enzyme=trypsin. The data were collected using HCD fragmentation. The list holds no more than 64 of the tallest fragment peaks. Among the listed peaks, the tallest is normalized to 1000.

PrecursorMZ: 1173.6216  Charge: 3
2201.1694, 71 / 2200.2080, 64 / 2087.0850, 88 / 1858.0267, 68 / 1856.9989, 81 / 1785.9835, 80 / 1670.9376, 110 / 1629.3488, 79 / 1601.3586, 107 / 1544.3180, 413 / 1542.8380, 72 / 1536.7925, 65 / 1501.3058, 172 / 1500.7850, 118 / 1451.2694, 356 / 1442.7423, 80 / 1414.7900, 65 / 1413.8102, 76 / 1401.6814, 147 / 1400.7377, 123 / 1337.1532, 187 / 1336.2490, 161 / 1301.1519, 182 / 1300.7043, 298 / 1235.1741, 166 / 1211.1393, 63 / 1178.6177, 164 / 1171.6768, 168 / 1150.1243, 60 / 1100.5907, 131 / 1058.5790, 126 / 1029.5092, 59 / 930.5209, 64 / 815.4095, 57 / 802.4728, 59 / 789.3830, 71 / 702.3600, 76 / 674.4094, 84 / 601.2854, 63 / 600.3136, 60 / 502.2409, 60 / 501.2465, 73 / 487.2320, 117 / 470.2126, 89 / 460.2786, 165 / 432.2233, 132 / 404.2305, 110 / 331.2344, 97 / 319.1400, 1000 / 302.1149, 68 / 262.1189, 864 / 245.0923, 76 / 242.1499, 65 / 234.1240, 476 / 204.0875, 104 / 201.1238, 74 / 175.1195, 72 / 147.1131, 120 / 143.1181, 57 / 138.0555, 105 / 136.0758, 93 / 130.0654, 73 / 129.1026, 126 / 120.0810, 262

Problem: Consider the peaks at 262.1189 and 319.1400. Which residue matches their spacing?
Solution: They sit 57.0211 apart, and that matches glycine (G) (residue mass 57.0215).

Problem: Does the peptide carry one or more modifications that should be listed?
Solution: No, none to report.

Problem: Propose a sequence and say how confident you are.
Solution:
* NFGISVTEAMLGVITEADKEIELQQQTIEALK [99%]

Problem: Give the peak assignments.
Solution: 120.08 = Imm-F | 129.10 = y1-H2O | 147.11 = y1 | 201.12 = internal IS | 234.12 = a2 | 242.15 = internal LQ | 245.09 = b2-NH3 | 262.12 = b2 | 302.11 = b3-NH3 | 319.14 = b3 | 331.23 = y3 | 404.23 = a4 | 432.22 = b4 | 460.28 = y4 | 501.25 = b5-H2O | 600.31 = b6-H2O | 674.41 = y6 | 802.47 = y7 | 930.52 = y8 | 1058.58 = y9 | 1100.59 = y19++ | 1150.12 = y20++ | 1171.68 = y10 | 1178.62 = y21++ | 1235.17 = y22++ | 1300.70 = y11 | 1400.74 = y25++ | 1413.81 = y12 | 1442.74 = y26-NH3++ | 1451.27 = y26++ | 1500.79 = y27++ | 1542.84 = y13 | 1544.32 = y28++ | 1629.35 = y30++ | 1670.94 = y14 | 1785.98 = y15 | 1857.00 = y16 | 2087.09 = y18 | 2200.21 = y19

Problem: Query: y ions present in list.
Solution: y1, y3, y4, y6, y7, y8, y9, y10, y11, y12, y13, y14, y15, y16, y18, y19, y20, y21, y22, y25, y26, y27, y28 and y30.

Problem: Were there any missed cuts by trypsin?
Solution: Uncut after K19; total 1.

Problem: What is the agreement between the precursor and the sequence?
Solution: The deviation from the calculated m/z of 1173.6148 is +5.8 ppm.